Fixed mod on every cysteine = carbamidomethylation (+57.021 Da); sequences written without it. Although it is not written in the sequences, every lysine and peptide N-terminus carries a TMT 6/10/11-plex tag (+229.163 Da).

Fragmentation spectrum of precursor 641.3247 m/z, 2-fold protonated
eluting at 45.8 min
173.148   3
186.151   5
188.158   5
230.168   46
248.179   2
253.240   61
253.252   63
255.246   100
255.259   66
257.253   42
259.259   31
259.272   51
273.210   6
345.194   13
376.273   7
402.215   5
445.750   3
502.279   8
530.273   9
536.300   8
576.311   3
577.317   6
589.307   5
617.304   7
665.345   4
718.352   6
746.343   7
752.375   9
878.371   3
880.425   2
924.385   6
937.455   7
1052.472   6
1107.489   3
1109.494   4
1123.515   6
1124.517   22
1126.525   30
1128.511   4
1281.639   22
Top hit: DGQSECK
Assignment confidence: fairly high, 90%
Mods: only the fixed ones
Formula: C46[13C]8H90N12[15N]2O19S
Intensity explained: 24%
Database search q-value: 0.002
Labelled peaks:
* 230.168 = cleaved tag
* 345.194 = b_1
* 376.273 = y_1
* 402.215 = b_2
* 502.279 = a_3
* 530.273 = b_3
* 536.300 = y_2
* 589.307 = a_4
* 617.304 = b_4
* 665.345 = y_3
* 718.352 = a_5
* 746.343 = b_5
* 752.375 = y_4
* 880.425 = y_5
* 937.455 = y_6
* 1281.639 = p

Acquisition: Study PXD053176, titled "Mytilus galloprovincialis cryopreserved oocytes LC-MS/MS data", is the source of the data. Source organism: Mytilus galloprovincialis. Experimental condition: material: oocytes; multiplexed conditions: seawater control, DMSO 1.5 M, ethylene glycol 1.5 M, each cryoprotectant with flash freezing or monitored slow freezing; fraction: 1. Enzyme: trypsin. Tandem mass spectra were obtained on LTQ Orbitrap Elite.